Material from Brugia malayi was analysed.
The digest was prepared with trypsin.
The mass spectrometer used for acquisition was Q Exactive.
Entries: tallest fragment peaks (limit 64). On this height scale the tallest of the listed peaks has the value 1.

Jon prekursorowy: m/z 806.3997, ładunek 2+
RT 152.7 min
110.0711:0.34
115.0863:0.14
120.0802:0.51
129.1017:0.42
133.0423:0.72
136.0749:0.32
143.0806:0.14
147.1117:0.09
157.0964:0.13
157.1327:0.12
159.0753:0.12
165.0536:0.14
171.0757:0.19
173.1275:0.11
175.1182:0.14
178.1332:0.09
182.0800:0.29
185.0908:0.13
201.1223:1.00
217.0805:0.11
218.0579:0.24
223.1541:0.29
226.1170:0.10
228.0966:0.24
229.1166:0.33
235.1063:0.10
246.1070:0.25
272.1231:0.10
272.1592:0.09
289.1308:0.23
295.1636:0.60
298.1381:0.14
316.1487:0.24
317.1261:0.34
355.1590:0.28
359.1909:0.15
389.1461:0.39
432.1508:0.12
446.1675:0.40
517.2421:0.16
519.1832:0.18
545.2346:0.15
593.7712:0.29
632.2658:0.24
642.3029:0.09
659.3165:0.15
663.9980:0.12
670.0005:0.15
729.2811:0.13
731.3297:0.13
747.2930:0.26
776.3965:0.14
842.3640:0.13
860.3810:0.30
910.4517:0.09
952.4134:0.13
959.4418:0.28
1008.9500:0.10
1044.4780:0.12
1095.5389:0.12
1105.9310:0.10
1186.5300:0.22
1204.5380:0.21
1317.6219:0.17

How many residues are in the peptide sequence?
Peptide length = 15 residues.

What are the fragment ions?
182.08 y1+ +Y; 295.16 y2+ +I; 229.12 b2+ +DI; 389.15 b3+ +C(cam); 446.17 b4+ +G; 545.23 b5+ +V; 632.27 b6+ +S; 747.29 b7+ +D; 860.38 b8+ +L; 959.44 b9+ +V; 1204.54 b12+ +SSA; 1317.62 b13+ +I; 729.28 b7-H2O+; 842.36 b8-H2O+; 1186.53 b12-H2O+; 201.12 a2+; 517.24 a5+; 228.10 int. SSA-H2O; 246.11 int. SSA; 272.16 int. SAI; 298.14 int. SDL-H2O; 316.15 int. SDL; 317.13 int. C(cam)GV; 359.19 int. SSAI; 133.04 imm C(cam); 136.07 imm Y

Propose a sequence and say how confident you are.
1. DIC(cam)GVSDLVSSAIIY (confident)

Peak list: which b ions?
b2, b3, b4, b5, b6, b7, b8, b9, b12 and b13.

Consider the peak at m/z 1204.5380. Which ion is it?
m/z 1204.5380 is due to b12+, that is, the first 12 residues (DICGVSDLVSSA), charge 1+.

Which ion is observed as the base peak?
m/z 201.1223 is a2+: the first 2 residues (DI), charge 1+, minus CO.

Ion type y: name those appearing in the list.
y1 and y2.